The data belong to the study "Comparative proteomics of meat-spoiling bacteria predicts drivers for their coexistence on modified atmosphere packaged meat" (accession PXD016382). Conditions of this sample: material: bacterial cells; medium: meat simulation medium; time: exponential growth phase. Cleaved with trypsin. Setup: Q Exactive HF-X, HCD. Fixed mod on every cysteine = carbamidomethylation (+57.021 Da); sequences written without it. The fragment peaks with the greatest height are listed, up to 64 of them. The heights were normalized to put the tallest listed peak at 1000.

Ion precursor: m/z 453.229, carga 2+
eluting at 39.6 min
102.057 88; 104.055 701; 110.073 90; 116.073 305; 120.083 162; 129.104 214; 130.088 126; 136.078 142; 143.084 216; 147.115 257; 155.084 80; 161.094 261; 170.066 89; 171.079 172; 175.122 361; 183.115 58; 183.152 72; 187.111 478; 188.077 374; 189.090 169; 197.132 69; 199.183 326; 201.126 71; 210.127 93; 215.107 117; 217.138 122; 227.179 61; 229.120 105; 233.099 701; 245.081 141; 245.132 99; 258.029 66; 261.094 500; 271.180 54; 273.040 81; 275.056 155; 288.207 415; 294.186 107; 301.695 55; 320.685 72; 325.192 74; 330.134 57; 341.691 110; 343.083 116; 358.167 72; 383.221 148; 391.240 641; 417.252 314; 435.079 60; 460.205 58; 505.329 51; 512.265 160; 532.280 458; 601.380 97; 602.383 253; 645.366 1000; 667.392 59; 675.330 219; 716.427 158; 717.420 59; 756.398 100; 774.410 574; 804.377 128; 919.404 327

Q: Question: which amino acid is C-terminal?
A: R, arginine.

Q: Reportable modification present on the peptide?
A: No, none to report.

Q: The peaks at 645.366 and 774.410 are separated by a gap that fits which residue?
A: The observed gap, 129.044, agrees with the residue mass of glutamate (E), 129.043.

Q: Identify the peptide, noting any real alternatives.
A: MEIDEIR (confidence 99%)

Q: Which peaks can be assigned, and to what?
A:
- 645.37: y5
- 104.06: immonium M
- 233.10: a2
- 774.41: y6
- 261.09: b2
- 532.28: y4
- 288.21: y2
- 175.12: y1
- 417.25: y3
- 756.40: y6-H2O
- 102.06: immonium E
- 358.17: EID internal
- 271.18: y2-NH3
Likely co-fragmented peptide: LLDVDEYEAHR/3 at m/z 453.90, with b2 227.18, y3 383.22, y4 512.27, y5 675.33, y6 804.38, y7 919.40